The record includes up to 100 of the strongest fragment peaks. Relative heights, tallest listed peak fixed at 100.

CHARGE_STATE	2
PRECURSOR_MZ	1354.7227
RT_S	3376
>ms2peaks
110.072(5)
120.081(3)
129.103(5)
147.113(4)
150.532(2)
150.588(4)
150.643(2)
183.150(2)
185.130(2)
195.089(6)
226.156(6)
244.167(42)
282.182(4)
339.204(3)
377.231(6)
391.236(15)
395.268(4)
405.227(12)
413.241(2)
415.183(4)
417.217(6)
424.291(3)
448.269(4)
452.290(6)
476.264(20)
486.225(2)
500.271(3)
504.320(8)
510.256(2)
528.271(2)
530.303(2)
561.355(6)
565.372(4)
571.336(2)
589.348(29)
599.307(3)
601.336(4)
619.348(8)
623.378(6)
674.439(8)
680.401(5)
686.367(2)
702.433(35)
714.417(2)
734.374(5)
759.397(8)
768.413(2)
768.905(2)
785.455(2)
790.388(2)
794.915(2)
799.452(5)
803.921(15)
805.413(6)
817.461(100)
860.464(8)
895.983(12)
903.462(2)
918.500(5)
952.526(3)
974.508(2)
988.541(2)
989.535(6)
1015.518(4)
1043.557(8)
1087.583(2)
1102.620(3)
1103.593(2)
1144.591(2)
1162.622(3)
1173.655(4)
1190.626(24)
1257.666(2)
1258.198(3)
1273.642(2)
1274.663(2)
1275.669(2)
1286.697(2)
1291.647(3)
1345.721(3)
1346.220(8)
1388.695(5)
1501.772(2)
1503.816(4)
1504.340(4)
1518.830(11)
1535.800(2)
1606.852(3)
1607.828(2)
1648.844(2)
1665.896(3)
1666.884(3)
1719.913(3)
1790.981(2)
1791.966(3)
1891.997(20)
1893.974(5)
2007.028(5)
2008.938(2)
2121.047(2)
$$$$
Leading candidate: HGPIALIDPEFPTFALALADDLFPK - 99%
Modifications: none; Calculated monoisotopic mass: 2707.4261 Da; Share of listed intensity explained: 80%; Bonds covered: 19 of 24; Observed mass: 2707.431 Da; Order not shown by the fragments: H1-G2, P3-I4, P9-E10, P12-F14
Fragment ions: {"110.07": "imm(H)", "120.08": "imm(F)", "129.10": "y1-H2O", "147.11": "y1", "185.13": "int. IA", "195.09": "b2", "226.16": "y2-H2O", "244.17": "y2", "282.18": "int. PIA", "339.20": "int. GPIA", "377.23": "a4", "391.24": "y3", "395.27": "int. PIAL", "405.23": "b4", "413.24": "int. ALID", "415.18": "int. LADD", "417.22": "int. PTFA", "448.27": "a5", "476.26": "b5", "504.32": "y4", "530.30": "int. PTFAL", "561.36": "a6", "571.34": "b6-H2O", "589.35": "b6", "601.34": "y5-H2O", "619.35": "y5", "623.38": "int. PIALID", "674.44": "a7", "702.43": "b7", "734.37": "y6", "759.40": "b14-H2O 2+", "794.92": "b15-H2O 2+", "799.45": "b8-H2O", "803.92": "b15 2+", "805.41": "y7", "817.46": "b8", "860.46": "b16 2+", "895.98": "b17 2+", "918.50": "y8", "952.53": "b18 2+", "989.54": "y9", "1043.56": "b10", "1102.62": "y10", "1173.66": "y11", "1190.63": "b11", "1345.72": "precursor-H2O 2+", "1346.22": "precursor-NH3 2+", "1518.83": "y14", "1535.80": "b14", "1665.90": "y15", "1719.91": "b16", "1892.00": "y17", "2007.03": "y18"}

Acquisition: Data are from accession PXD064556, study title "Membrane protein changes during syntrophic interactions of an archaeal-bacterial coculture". The study's record names Nitratidesulfovibrio vulgaris str. Hildenborough and Methanococcus maripaludis S2. Digested with trypsin. Fragmentation by HCD; spectra measured on Orbitrap Exploris 480.